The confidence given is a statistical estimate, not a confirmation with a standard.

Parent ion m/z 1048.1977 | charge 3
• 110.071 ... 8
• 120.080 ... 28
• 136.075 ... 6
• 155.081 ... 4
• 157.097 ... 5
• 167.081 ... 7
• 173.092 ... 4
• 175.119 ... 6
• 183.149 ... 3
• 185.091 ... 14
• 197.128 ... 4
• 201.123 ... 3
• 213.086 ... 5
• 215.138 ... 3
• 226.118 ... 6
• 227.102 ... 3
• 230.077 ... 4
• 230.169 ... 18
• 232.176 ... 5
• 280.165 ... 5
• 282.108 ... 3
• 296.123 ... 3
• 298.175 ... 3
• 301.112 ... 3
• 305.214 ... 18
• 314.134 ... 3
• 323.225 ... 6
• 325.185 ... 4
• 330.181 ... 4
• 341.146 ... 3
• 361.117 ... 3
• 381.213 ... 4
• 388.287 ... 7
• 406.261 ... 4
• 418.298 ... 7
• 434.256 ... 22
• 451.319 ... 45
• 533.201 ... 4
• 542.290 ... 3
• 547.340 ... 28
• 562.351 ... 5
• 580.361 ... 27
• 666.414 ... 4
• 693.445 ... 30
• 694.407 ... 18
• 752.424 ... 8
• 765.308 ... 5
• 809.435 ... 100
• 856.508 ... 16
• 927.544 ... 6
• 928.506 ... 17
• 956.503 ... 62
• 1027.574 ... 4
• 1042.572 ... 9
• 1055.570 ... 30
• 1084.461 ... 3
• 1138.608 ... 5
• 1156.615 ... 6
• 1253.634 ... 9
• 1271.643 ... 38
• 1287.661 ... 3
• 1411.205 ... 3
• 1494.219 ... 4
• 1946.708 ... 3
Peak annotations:
mz,ion
120.08,imm(F)
136.08,imm(Y)
155.08,int. TA-H2O
157.10,int. PS-CO
167.08,int. PS-H2O
173.09,int. TA
185.09,int. PS
197.13,int. IT-H2O
201.12,int. VT
213.09,int. DP
215.14,int. IT
230.08,int. DN
280.17,int. PSI-H2O
296.12,int. TDP-H2O
298.18,int. PSI
301.11,int. ADN
305.21,tag ion
314.13,int. TDP
361.12,int. DNM
406.26,a1
434.26,b1
451.32,y1
547.34,b2
562.35,y2-H2O
580.36,y2
666.41,a3
693.45,y3
694.41,b3
809.44,b4
856.51,y4
927.54,y5
928.51,a5
956.50,b5
1027.57,a6
1042.57,y6
1055.57,b6
1138.61,b7-H2O
1156.62,b7
1253.63,b8-H2O
1271.64,b8
1287.66,y8
Sequence: (tmtpro)-ELFDFVTDPSITADNMDAYLEK(tmtpro), 99%
Monoisotopic mass: 3141.5713 Da; Share of listed intensity explained: 83%; Backbone bonds with an ion: 15 of 21; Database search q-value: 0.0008; Source protein: Serine/threonine-protein kinase RIO1 (Riok1, Q922Q2); Residues: 379-400; Taxon: Mus musculus; Residues whose order the peaks leave open: P9-D14, N15-M16

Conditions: Source organism: Mus musculus. Sample conditions: material: chondrocytes; extract: total protein (unenriched); fraction: 12. Cleaved with trypsin. What were the spectra measured on? Orbitrap Fusion Lumos.